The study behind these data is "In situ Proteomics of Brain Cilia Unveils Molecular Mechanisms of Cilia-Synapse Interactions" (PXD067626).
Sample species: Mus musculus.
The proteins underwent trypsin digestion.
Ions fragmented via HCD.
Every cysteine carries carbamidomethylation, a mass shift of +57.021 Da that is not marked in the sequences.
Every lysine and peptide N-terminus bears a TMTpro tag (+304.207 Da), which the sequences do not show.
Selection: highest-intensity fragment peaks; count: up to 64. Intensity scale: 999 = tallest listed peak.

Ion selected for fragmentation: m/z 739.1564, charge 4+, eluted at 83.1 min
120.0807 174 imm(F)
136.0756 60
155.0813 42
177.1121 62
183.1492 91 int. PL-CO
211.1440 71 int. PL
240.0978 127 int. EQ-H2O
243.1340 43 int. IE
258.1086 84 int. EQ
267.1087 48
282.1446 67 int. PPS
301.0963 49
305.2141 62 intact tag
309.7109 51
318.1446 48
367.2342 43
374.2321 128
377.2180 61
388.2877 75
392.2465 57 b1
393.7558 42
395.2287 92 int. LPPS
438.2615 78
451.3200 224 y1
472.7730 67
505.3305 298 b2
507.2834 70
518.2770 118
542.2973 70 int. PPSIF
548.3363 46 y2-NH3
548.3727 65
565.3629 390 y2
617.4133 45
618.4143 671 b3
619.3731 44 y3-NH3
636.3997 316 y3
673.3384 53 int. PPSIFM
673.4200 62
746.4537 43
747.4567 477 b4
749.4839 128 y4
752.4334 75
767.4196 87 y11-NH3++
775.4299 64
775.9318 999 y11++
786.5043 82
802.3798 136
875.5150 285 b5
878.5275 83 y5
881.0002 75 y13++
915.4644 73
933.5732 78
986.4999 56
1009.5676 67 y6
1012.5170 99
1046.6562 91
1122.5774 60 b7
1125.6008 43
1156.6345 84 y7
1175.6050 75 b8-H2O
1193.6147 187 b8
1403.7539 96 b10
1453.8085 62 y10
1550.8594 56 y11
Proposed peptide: SLIEQCSAPLPPSIFMELANK
Assignment confidence: secure
Next best: none close
Mods: only the fixed ones
Molecular formula: C120[13C]14H219N27[15N]4O38S2
Precursor error: +0.5 ppm
Share of listed intensity explained: 74%
Bonds covered: 16 of 20
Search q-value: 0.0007
Protein match: Farnesyl pyrophosphate synthase (Fdps, Q920E5)
Species: Mus musculus